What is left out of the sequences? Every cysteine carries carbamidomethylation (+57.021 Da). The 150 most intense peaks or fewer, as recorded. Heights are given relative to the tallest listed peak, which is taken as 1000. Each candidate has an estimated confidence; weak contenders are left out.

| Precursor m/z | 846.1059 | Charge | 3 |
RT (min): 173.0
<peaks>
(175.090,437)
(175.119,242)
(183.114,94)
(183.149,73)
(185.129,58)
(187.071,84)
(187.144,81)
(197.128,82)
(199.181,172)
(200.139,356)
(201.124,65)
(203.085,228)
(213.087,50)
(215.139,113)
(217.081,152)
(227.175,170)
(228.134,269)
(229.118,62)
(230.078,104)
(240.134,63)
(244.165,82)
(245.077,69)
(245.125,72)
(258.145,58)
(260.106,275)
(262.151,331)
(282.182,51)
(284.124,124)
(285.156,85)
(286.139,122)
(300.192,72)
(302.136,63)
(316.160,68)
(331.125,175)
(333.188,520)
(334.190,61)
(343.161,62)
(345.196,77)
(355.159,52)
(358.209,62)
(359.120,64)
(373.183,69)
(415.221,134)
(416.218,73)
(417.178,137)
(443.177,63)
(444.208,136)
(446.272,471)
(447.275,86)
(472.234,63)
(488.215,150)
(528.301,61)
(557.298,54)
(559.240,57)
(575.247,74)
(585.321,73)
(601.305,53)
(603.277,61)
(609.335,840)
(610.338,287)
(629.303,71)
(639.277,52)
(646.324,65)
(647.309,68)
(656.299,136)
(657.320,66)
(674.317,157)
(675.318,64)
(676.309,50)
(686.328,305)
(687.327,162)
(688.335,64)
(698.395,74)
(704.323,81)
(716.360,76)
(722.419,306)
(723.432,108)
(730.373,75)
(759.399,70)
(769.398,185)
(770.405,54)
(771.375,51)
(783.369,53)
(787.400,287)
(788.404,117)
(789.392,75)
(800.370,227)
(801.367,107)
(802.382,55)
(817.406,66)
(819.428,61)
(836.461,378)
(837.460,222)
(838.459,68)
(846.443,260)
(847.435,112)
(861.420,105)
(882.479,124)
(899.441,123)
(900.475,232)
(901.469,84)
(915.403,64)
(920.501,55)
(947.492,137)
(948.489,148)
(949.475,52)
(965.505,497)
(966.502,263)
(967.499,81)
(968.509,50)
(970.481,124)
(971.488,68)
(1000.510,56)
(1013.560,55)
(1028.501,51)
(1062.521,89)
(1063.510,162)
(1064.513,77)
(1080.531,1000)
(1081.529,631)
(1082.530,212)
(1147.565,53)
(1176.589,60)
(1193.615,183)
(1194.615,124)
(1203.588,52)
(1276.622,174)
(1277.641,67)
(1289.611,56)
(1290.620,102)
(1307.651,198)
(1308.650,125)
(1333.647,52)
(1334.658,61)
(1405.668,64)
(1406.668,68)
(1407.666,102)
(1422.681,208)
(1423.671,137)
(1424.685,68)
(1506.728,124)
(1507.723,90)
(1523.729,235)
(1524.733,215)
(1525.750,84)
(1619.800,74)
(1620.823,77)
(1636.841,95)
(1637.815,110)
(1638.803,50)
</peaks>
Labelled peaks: 175.119 (y1), 262.151 (y2), 333.188 (y3), 446.272 (y4), 609.335 (y5), 722.419 (y6), 836.461 (y7), 965.505 (y8), 1080.531 (y9), 1193.615 (y10), 1307.651 (y11), 1422.681 (y12), 1523.729 (y13), 203.085 (b2), 260.106 (b3), 488.215 (b5), 575.247 (b6), 674.317 (b7), 787.400 (b8), 1013.560 (b10), 245.125 (y2-NH3), 316.160 (y3-NH3), 819.428 (y7-NH3), 947.492 (y8-H2O), 1062.521 (y9-H2O), 1063.510 (y9-NH3), 1176.589 (y10-NH3), 1290.620 (y11-NH3), 1405.668 (y12-NH3), 1619.800 (y14-NH3), 882.479 (b9-H2O), 175.090 (a2), 646.324 (a7), 185.129 (int. LA), 187.144 (int. IT-CO), 197.128 (int. IT-H2O), 199.181 (int. LI-CO), 200.139 (int. NL-CO), 201.124 (int. LD-CO), 215.139 (int. IT), 217.081 (int. TD), 227.175 (int. LI), 228.134 (int. NL), 229.118 (int. LD), 230.078 (int. DN), 245.077 (int. DE), 282.182 (int. SVL-H2O), 284.124 (int. DSV-H2O), 286.139 (int. GLD), 300.192 (int. SVL), 302.136 (int. DSV), 331.125 (int. TDN), 343.161 (int. DNL), 359.120 (int. DEN), 415.221 (int. LDSV), 417.178 (int. MGLD), 444.208 (int. ITDN), 334.190 (y3 iso1), 447.275 (y4 iso1), 610.338 (y5 iso1), 675.318 (b7 iso1), 788.404 (b8 iso1), 837.460 (y7 iso1), 838.459 (y7 iso2), 948.489 (y8-H2O iso1), 966.502 (y8 iso1), 967.499 (y8 iso2), 968.509 (y8 iso3), 1064.513 (y9-NH3 iso1), 1081.529 (y9 iso1), 1082.530 (y9 iso2), 1194.615 (y10 iso1), 1308.650 (y11 iso1), 1406.668 (y12-NH3 iso1), 1407.666 (y12-NH3 iso2), 1524.733 (y13 iso1)
Possible identities:
#1 AMGLDSVLIITDNLDENLYLASR (0.99)
PTMs: none; Theoretical neutral mass: 2535.2891 Da; Precursor error: +2.7 ppm; Explained intensity: 68%; Bond coverage: 19 of 22; Organism: Cupriavidus metallidurans; Order not fixed by the main ion series: A1-M2, L4-D5
Probably co-isolated: AAPDGYTIGISTVSTMAVNPACNPK [z=3] - 240.134 (b3), 244.165 (y2), 355.159 (b4), 358.209 (y3), 686.328 (y6), 800.370 (y7), 899.441 (y8), 970.481 (y9), 1147.565 (b12)

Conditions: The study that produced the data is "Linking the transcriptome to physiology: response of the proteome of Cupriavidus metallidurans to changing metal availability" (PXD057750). Taxon: Cupriavidus metallidurans CH34. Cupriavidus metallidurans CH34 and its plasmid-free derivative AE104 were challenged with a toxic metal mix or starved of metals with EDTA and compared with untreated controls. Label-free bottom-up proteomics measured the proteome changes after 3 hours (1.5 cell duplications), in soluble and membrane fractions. Sample conditions: medium: Tris-buffered mineral salt medium with sodium gluconate. Protein cleavage by trypsin. Spectra were acquired by HCD fragmentation; the instrument was Orbitrap Exploris 480.